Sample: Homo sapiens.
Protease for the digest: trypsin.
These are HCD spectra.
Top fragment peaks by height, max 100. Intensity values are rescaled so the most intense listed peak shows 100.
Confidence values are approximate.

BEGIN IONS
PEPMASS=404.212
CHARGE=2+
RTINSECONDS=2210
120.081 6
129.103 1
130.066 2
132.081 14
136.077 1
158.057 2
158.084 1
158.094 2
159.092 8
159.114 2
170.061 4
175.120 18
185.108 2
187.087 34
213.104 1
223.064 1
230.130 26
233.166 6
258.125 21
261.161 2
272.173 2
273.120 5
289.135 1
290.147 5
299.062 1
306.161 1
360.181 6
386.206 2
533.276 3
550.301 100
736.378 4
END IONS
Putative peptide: AWFIDR (confidence 0.95)
PTMs: none
Chemical formula: C39H54N10O9
Monoisotopic mass: 806.4075 Da
Share of listed intensity explained: 74%
Bonds covered: 4 of 5
Protein match: Ubiquitin-protein ligase E3B (UBE3B, Q7Z3V4)
Location: 10-15
Precursor neutral mass: 806.409 Da
Order not shown by the fragments: F3-I4
Peak assignments: {"F immonium": 120.081, "y1-17": 158.094, "W immonium": 159.092, "y1": 175.120, "a2": 230.130, "internal FI-28": 233.166, "b2": 258.125, "internal FI": 261.161, "y2-17": 273.120, "y2": 290.147, "y5-17^2": 360.181, "y3-17": 386.206, "y4-17": 533.276, "y4": 550.301, "y5": 736.378}